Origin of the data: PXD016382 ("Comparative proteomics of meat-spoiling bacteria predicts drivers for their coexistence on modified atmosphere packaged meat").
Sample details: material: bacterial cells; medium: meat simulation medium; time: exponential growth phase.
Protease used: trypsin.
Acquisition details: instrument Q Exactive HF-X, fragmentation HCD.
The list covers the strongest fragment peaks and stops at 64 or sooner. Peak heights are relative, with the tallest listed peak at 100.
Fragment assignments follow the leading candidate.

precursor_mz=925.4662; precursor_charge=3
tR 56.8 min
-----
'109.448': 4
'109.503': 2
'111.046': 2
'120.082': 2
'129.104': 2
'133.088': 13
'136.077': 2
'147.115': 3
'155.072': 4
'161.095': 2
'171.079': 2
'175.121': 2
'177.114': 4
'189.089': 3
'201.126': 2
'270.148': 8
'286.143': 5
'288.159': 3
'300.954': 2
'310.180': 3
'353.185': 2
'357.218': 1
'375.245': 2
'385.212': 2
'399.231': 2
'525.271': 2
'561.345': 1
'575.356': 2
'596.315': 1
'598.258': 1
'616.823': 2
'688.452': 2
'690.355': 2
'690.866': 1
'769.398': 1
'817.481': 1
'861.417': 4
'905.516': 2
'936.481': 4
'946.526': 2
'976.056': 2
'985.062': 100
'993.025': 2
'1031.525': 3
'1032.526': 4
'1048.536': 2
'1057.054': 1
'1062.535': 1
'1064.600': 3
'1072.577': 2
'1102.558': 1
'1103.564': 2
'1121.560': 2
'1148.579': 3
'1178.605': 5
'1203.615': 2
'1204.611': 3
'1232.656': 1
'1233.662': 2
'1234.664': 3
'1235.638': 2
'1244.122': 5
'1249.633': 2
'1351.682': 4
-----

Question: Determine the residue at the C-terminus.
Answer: The residue is arginine (R).

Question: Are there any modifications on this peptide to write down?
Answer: Nope.

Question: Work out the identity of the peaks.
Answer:
y1+ +R	175.121
y3+ +LS	375.245
y5+ +TV	575.356
y6+ +L	688.452
y7+ +E	817.481
y8+ +E	946.526
y10+ +SD	1148.579
y11+ +T	1249.633
y17++	936.481
y18++ +I	993.025
y19++ +Q	1057.054
y20++ +E	1121.560
y21++ +N	1178.605
y22++ +M	1244.122
b2+ +ST	189.089
b3+ +V	288.159
b10+	1103.564
y19-NH3++	1048.536
b2-H2O+	171.079
b3-H2O+	270.148
a2+	161.095

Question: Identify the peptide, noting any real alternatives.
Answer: STVMNEQISLGHDLTSDEELTVLSR (very high, 99%)
Probable second peptide in the scan: VDAVIFTAGIGENDAVTR, charge 2, m/z 924.48; its peaks: b3+ 286.143, b4+ 385.212, y8+ 861.417, y10+ 1031.525, y11+ 1102.558, y12+ 1203.615